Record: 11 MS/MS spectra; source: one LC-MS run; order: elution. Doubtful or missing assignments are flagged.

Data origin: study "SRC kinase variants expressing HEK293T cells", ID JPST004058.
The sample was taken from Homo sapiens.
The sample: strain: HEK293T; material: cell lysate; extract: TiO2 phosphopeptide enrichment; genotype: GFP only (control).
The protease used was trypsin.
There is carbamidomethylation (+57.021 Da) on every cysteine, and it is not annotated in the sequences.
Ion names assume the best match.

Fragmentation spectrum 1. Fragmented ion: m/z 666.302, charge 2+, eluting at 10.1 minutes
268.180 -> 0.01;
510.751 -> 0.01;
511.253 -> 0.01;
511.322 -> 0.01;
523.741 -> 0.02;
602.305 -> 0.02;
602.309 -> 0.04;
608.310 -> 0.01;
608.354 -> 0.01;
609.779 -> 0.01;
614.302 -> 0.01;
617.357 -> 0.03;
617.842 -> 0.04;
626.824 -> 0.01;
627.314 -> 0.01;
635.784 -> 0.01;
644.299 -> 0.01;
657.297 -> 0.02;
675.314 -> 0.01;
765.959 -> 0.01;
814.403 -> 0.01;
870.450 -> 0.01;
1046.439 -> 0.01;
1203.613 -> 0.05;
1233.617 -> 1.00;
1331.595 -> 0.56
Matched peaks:
mz,ion
657.297,prec-H2O^2
1046.439,y9
1331.595,prec
Possible identities:
* LTASTESGRS[Phospho]SR - 15%
* LTASTESGRSS[Phospho]R - 15%
* LTASTES[Phospho]GRSSR - 10%
* LTAS[Phospho]TESGRSSR - 10%
The site of the modification is ambiguous.

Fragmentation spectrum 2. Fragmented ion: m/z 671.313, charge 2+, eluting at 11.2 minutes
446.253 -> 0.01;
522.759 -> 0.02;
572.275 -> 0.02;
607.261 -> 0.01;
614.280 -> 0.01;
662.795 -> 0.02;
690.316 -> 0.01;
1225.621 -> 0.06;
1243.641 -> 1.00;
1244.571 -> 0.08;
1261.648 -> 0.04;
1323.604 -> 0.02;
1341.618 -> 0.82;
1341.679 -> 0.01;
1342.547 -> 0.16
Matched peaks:
mz,ion
446.253,y3
522.759,y9-H3PO4^2
607.261,y10^2
662.795,prec-NH3^2
690.316,y5
1341.618,prec
Possible identities:
* KAAS[Phospho]LTEDRDR - 55%
* KAASLT[Phospho]EDRDR - 35%
The site of the modification is ambiguous.

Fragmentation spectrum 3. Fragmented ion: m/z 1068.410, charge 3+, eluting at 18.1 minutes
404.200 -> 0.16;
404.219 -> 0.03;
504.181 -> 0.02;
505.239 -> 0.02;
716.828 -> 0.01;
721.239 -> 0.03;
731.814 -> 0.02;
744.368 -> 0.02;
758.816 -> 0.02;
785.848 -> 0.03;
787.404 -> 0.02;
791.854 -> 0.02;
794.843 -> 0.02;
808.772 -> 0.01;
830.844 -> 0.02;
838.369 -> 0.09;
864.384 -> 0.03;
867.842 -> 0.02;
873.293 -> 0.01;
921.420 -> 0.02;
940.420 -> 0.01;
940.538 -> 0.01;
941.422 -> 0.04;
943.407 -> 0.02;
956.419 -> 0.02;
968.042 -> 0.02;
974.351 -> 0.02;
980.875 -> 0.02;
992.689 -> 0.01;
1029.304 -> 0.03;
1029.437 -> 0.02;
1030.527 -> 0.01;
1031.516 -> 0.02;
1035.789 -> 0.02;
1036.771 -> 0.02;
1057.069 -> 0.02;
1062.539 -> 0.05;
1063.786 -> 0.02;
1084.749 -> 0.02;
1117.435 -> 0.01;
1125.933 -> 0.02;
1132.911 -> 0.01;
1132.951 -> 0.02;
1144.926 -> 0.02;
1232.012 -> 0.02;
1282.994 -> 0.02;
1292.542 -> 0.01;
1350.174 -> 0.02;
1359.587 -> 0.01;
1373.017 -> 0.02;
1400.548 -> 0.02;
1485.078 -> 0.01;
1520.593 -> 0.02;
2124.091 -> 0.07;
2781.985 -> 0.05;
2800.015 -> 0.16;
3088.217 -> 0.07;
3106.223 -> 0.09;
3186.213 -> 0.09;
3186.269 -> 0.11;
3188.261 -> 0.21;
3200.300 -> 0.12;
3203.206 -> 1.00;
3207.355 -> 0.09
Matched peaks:
mz,ion
404.200,y3
721.239,y12^2
785.848,b17-H2O^2
794.843,b17^2
838.369,b18^2
940.420,b10
1132.951,y22-H3PO4^2
1359.587,b15
2781.985,b28-H2O
2800.015,b28
3203.206,prec
Possible identities:
* HSSNSSSGPVSSSSATQSSSS[Phospho]DVDS[Phospho]DATPCK - 25%
* HSSNSSSGPVSSSSATQSSS[Phospho]SDVDS[Phospho]DATPCK - 20%
* HSSNSSSGPVSSSSATQSSS[Phospho]S[Phospho]DVDSDATPCK - 10%
* HSSNSSSGPVSSSSATQSSSS[Phospho]DVDSDAT[Phospho]PCK - 5%
The site of the modification is ambiguous.

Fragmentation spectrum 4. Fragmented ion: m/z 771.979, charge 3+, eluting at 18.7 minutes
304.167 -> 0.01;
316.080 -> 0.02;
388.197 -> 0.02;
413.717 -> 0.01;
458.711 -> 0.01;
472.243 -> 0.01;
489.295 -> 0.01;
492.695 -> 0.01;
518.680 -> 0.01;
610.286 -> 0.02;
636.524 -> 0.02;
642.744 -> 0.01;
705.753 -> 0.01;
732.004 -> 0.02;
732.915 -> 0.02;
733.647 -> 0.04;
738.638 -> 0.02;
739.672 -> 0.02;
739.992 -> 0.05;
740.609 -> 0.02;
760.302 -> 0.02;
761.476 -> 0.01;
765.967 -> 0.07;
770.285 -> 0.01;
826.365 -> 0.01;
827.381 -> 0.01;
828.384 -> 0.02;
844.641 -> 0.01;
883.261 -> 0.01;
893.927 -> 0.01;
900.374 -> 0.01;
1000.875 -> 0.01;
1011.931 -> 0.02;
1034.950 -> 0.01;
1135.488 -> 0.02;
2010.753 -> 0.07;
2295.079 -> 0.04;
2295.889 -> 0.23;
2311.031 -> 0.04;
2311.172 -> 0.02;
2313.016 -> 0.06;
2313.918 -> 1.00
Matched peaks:
mz,ion
304.167,y2
388.197,y6^2
705.753,b12^2
765.967,prec-H2O^3
883.261,b7
2010.753,b17
2313.918,prec
Possible identities:
* CTSHSET[Phospho]PTVDDEEKVDER - 20%
* CTSHS[Phospho]ETPTVDDEEKVDER - 15%
* CTS[Phospho]HSETPTVDDEEKVDER - 15%
* CT[Phospho]SHSETPTVDDEEKVDER - 5%
The site of the modification is ambiguous.

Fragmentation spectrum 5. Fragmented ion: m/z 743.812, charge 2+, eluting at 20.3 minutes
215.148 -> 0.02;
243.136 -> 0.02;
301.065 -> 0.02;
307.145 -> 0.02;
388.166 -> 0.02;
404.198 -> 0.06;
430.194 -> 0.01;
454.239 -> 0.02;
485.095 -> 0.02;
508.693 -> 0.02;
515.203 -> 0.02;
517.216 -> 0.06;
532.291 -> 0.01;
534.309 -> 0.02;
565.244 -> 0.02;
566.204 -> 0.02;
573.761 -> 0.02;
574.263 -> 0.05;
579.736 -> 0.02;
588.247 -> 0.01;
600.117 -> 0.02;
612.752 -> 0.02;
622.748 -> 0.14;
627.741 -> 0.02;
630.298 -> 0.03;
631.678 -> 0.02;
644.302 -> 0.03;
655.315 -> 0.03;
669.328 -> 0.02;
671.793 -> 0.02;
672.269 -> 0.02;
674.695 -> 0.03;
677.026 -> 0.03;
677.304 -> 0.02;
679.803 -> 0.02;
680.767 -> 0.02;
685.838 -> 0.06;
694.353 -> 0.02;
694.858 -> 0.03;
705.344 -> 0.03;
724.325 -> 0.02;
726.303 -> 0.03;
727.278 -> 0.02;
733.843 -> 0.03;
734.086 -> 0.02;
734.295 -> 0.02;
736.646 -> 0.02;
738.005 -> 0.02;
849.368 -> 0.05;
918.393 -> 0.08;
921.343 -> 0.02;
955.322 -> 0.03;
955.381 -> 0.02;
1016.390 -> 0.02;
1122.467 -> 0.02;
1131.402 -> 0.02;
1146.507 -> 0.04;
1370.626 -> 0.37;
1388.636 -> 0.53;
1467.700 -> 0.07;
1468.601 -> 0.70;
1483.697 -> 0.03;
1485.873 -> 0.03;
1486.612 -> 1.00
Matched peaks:
mz,ion
243.136,b2
307.145,y2
404.198,y3
508.693,y8^2
517.216,y9-H3PO4^2
532.291,y4
566.204,y9^2
573.761,y10-H3PO4^2
622.748,y10^2
630.298,y5-NH3
849.368,y7
918.393,y8-H3PO4
955.322,b8
1016.390,y8
1131.402,y9
1146.507,y10-H3PO4
1486.612,prec
Possible identities:
* ELLDS[Phospho]DSDKPCK - 85%
Intensity explained: 38%
Bonds covered: 7 of 11

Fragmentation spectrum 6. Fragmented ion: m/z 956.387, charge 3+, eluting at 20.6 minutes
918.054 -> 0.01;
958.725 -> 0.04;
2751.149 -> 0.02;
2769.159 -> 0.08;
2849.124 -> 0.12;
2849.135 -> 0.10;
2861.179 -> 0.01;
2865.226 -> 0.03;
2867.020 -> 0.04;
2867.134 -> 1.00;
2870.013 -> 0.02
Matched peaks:
mz,ion
2867.134,prec
Possible identities:
* EEKES[Phospho]EDKPEIEDVGS[Phospho]DEEEEKK - 60%

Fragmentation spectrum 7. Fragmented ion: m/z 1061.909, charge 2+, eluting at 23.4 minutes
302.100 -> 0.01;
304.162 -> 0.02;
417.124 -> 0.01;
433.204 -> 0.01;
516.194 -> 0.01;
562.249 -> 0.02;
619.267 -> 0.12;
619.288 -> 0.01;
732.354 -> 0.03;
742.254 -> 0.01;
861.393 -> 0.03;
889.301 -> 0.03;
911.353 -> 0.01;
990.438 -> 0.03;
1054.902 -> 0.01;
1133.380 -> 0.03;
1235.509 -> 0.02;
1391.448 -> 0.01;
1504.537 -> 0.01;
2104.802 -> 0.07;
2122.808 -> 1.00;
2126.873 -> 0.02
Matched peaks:
mz,ion
304.162,y2
742.254,b6-H2O
861.393,y7
990.438,y8
1133.380,b9
2122.808,prec
Possible identities:
* RS[Phospho]VAVS[Phospho]DEEEVEEEAER - 60%

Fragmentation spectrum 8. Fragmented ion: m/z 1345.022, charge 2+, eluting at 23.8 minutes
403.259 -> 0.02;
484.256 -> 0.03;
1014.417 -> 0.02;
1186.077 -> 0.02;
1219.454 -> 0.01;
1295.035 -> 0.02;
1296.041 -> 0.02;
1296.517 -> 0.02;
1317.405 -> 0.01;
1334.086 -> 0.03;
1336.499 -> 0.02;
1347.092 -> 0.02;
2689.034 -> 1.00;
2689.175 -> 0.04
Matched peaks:
mz,ion
484.256,b4
1296.041,prec-H3PO4^2
1336.499,b10
2689.034,prec
Possible identities:
* RNNVT[Phospho]NY[Phospho]NTVVETNSDSDDEDK - 10%
* RNNVT[Phospho]NYNT[Phospho]VVETNSDSDDEDK - 10%
* RNNVTNY[Phospho]NT[Phospho]VVETNSDSDDEDK - 5%
The site of the modification is ambiguous.

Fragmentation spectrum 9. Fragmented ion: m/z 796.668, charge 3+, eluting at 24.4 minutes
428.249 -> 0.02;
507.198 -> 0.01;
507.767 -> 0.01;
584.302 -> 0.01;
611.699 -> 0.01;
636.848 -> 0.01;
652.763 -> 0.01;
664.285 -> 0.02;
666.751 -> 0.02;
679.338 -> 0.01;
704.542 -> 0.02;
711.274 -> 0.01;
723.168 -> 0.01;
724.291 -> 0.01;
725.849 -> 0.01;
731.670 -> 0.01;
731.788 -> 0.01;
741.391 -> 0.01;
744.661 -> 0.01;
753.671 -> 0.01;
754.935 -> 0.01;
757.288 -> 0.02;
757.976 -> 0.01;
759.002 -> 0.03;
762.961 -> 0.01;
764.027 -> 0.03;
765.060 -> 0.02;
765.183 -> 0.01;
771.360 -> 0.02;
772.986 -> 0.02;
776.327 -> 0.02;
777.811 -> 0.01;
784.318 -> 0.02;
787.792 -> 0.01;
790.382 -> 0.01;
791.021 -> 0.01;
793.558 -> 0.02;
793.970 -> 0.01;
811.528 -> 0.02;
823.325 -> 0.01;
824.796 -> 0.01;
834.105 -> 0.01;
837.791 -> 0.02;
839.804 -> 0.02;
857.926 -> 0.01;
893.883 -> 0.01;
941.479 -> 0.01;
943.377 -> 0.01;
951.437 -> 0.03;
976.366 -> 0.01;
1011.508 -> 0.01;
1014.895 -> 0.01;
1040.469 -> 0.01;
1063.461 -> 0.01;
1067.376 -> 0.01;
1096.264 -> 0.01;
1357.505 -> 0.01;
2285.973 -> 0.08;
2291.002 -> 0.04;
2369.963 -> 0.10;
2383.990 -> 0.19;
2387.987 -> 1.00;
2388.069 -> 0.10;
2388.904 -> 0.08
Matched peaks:
mz,ion
584.302,y11^2
741.391,y7
772.986,y19^3
1014.895,b17-NH3^2
2387.987,prec
Possible identities:
* AFCS[Phospho]HRSNT[Phospho]PESIAETPPAR - 15%
* AFCSHRSNT[Phospho]PES[Phospho]IAETPPAR - 10%
* AFCSHRSNT[Phospho]PESIAET[Phospho]PPAR - 10%
* AFCSHRS[Phospho]NT[Phospho]PESIAETPPAR - 10%
The site of the modification is ambiguous.

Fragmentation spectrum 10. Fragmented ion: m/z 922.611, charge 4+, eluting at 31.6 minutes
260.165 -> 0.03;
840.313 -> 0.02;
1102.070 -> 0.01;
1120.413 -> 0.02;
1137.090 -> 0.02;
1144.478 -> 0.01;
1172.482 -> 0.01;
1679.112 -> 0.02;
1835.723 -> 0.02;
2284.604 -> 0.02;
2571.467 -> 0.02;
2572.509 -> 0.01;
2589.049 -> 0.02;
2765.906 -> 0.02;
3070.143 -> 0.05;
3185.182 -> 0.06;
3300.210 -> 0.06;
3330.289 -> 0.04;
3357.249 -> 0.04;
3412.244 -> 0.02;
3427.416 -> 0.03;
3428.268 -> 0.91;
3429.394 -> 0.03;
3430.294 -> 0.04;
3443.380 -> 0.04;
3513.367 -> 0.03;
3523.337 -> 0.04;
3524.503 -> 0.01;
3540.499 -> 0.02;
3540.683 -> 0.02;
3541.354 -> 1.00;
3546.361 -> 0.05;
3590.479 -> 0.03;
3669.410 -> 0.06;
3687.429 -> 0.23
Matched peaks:
mz,ion
260.165,y2
1679.112,b29^2
3070.143,b26
3185.182,b27
3300.210,b28
3330.289,b30-H3PO4
3357.249,b29
3428.268,b30
3443.380,b31-H3PO4
3513.367,a31
3523.337,b31-H2O
3541.354,b31
3687.429,prec
Possible identities:
* T[Phospho]RDDGDEEGLLTHSEEELEHS[Phospho]QDTDADDGALQ - 10%
* TRDDGDEEGLLTHS[Phospho]EEELEHS[Phospho]QDTDADDGALQ - 10%
* T[Phospho]RDDGDEEGLLTHS[Phospho]EEELEHSQDTDADDGALQ - 10%
* T[Phospho]RDDGDEEGLLTHSEEELEHSQDT[Phospho]DADDGALQ - 5%
The site of the modification is ambiguous.

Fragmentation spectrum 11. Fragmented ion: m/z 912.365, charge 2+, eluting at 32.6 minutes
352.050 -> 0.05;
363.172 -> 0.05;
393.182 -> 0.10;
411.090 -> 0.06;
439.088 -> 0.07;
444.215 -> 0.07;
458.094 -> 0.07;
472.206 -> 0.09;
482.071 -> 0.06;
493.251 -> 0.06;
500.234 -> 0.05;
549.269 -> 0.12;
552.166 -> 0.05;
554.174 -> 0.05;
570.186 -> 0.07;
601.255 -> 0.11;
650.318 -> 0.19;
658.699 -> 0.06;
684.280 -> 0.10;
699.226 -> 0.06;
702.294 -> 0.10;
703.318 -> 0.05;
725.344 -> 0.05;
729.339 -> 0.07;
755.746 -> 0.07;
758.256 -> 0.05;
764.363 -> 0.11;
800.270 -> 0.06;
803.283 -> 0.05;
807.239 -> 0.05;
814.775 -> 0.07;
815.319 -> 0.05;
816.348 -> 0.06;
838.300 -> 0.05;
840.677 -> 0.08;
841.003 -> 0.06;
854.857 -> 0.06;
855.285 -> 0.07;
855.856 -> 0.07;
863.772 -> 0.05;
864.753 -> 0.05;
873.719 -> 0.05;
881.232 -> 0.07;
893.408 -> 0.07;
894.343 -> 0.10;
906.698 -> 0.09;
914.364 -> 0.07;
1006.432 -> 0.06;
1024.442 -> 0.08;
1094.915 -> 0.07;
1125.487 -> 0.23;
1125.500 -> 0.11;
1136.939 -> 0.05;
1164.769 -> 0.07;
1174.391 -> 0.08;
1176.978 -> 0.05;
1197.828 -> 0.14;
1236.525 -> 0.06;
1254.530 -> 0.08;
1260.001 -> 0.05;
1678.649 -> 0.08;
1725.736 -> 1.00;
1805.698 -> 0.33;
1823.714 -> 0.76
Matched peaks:
mz,ion
352.050,b3-H2O
393.182,y3
439.088,b4-H2O
472.206,b5-H3PO4
549.269,y5
552.166,b5-H2O
570.186,b5
601.255,b6-H3PO4
650.318,y6
699.226,b6
702.294,b7-H3PO4
764.363,y7
800.270,b7
893.408,y8
1006.432,y9-H2O
1024.442,y9
1125.487,y10
1174.391,b10
1236.525,y11-H2O
1254.530,y11
1823.714,prec
Possible identities:
* S[Phospho]DSSLETMENTGVMDK - 45%
* SDS[Phospho]SLETMENTGVMDK - 30%
* SDSS[Phospho]LETMENTGVMDK - 20%
The site of the modification is ambiguous.